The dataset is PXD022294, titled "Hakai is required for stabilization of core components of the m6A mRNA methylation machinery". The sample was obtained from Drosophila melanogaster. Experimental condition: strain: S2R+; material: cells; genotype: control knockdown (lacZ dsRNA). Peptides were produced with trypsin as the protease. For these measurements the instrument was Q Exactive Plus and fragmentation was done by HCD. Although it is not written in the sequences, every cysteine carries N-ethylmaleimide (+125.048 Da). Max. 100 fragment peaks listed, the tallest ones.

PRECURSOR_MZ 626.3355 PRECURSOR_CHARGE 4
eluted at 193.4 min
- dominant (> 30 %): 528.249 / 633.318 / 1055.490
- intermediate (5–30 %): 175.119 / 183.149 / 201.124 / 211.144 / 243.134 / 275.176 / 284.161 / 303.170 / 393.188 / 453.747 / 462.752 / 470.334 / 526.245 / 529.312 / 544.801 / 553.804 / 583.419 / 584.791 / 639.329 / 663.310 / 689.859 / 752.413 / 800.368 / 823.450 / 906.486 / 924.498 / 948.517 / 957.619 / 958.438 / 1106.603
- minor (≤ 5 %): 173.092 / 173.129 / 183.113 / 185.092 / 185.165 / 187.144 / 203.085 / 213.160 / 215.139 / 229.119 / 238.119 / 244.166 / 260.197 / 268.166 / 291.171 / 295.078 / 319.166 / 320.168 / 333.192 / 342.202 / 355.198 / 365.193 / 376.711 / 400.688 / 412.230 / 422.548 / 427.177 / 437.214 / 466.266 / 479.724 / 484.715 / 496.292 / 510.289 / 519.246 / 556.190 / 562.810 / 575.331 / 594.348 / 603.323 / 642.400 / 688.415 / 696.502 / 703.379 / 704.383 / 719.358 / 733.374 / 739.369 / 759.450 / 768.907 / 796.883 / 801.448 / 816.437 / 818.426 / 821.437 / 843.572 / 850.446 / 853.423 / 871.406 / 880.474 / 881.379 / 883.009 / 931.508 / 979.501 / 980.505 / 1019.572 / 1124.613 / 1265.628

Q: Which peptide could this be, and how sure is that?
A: M[Oxidation]AAHVLLATLSIPLPSAHPEFDR
Est. probability: 99%

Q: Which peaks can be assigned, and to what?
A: 173.092 -> internal-AT, 173.129 -> internal-LS-CO, 175.119 -> y1, 183.113 -> internal-LS-H2O, 183.149 -> internal-IP-CO, 185.092 -> internal-PS, 185.165 -> internal-VL-CO, 187.144 -> internal-TL-CO, 201.124 -> internal-LS, 211.144 -> internal-IP, 213.160 -> internal-VL, 215.139 -> internal-TL, 320.168 -> b6 2+, 376.711 -> b7 2+, 393.188 -> internal-PSAH, 400.688 -> y6 2+, 412.230 -> b8 2+, 422.548 -> y11 3+, 427.177 -> b4, 437.214 -> y3, 453.747 -> b9-H2O 2+, 462.752 -> b9 2+, 466.266 -> internal-PLPSA, 479.724 -> y8 2+, 510.289 -> b10-H2O 2+, 519.246 -> y9-H2O 2+, 526.245 -> b5, 528.249 -> y9 2+, 553.804 -> b11-H2O 2+, 562.810 -> b11 2+, 575.331 -> b6-CH4SO, 584.791 -> y10 2+, 603.323 -> internal-PLPSAH, 633.318 -> y11 2+, 639.329 -> b6, 663.310 -> y5, 688.415 -> b7-CH4SO, 689.859 -> y12 2+, 733.374 -> y13 2+, 752.413 -> b7, 759.450 -> b8-CH4SO, 800.368 -> y6, 823.450 -> b8, 871.406 -> y7, 906.486 -> b9-H2O, 924.498 -> b9, 958.438 -> y8, 1019.572 -> b10-H2O, 1055.490 -> y9, 1106.603 -> b11-H2O, 1124.613 -> b11, 1265.628 -> y11

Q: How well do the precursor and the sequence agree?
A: That is an error of +1.1 ppm, since the calculated m/z is 626.3348.

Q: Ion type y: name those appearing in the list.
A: y1, y3, y5, y6, y7, y8, y9, y10, y11, y12 and y13.

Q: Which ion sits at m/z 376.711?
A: Peak m/z 376.711 -> b7 2+: the first 7 residues (MAAHVLL), charge 2+.